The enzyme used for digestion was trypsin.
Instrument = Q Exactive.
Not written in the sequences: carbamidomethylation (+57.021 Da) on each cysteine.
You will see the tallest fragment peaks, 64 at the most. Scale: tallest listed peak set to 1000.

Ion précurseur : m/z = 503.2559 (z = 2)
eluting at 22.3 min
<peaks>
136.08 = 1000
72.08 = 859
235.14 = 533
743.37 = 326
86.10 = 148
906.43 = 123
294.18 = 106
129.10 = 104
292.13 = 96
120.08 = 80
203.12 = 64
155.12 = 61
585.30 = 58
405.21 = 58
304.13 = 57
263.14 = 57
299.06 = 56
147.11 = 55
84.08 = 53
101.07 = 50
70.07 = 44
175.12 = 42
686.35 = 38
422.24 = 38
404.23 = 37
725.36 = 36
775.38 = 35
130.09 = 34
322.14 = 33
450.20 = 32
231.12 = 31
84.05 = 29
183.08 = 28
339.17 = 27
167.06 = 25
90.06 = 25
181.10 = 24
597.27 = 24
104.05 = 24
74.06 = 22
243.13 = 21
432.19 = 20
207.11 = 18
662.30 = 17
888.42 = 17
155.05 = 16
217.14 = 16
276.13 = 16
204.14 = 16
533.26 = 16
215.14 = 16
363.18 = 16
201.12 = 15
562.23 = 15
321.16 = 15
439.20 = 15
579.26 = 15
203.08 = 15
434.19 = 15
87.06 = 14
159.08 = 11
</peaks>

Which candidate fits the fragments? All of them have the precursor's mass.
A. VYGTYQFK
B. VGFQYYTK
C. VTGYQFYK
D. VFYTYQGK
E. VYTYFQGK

Selected: A, VYGTYQFK. b and y ion matches: 8 for A, 2 for B, 4 for C, 3 for D and 5 for E.

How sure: 99%
Labelled peaks:
  147.11 y1+
  294.18 y2+
  422.24 y3+
  585.30 y4+
  686.35 y5+
  743.37 y6+
  906.43 y7+
  263.14 b2+
  129.10 y1-H2O+
  130.09 y1-NH3+
  404.23 y3-H2O+
  405.21 y3-NH3+
  725.36 y6-H2O+
  363.18 y6-H2O++
  888.42 y7-H2O+
  235.14 a2+
  159.08 int GT
  276.13 int QF
  292.13 int YQ
  304.13 int YGT-H2O
  322.14 int YGT
  439.20 int YQF
  450.20 int GTYQ
  72.08 immonium V
  74.06 immonium T
  84.05 immonium Q-NH3
  84.08 immonium K-NH3
  101.07 immonium Q
  120.08 immonium F
  136.08 immonium Y
Further peaks fit a co-eluting peptide: VMLEVDDGK [z=2] - y2+ 204.14, b2+ 231.12, y4+ 434.19, y5+ 533.26, y6+ 662.30, y7+ 775.38